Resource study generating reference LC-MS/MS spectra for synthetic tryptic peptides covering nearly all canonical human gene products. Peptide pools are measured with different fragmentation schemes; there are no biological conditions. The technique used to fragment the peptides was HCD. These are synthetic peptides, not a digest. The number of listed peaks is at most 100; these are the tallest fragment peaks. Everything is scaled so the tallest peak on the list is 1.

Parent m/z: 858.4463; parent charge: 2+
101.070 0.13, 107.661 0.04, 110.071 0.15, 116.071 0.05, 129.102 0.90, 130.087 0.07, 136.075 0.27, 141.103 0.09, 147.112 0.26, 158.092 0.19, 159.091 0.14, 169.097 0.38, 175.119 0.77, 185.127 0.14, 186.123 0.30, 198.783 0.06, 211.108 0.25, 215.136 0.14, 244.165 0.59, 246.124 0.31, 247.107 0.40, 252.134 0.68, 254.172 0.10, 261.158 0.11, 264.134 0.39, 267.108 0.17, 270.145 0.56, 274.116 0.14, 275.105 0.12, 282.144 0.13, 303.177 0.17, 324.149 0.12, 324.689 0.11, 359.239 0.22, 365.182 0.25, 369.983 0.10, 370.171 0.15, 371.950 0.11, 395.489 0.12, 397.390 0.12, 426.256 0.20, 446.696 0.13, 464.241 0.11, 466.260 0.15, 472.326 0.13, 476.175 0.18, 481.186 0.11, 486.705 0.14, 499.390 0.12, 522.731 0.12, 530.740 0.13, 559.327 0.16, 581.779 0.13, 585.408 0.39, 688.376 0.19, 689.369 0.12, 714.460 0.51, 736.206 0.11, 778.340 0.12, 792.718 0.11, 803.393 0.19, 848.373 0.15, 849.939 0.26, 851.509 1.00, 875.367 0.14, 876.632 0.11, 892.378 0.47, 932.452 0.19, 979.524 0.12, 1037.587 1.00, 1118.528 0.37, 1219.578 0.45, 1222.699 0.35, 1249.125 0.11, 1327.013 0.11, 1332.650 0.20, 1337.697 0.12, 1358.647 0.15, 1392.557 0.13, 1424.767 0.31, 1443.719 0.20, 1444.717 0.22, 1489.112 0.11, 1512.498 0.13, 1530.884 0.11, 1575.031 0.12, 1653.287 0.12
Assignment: QYSDGKWHEIIAIR 0.99
Molecular formula: C78H118N22O22
Theoretical neutral mass: 1714.8791 Da
Precursor mass error: -0.6 ppm
Share of listed intensity explained: 35%
Measured neutral mass: 1714.878 Da
Marked peaks: 101.07 (a1); 110.07 (immonium H); 136.08 (immonium Y); 158.09 (y1-17); 159.09 (immonium W); 175.12 (y1); 264.13 (a2); 274.12 (b2-18); 275.11 (b2-17); 359.24 (y3); 426.26 (y7^2); 472.33 (y4); 476.18 (b4-18); 585.41 (y5); 714.46 (y6); 848.37 (b7-17); 849.94 (parent-17^2); 851.51 (y7); 1037.59 (y8); 1222.70 (y10); 1424.77 (y12)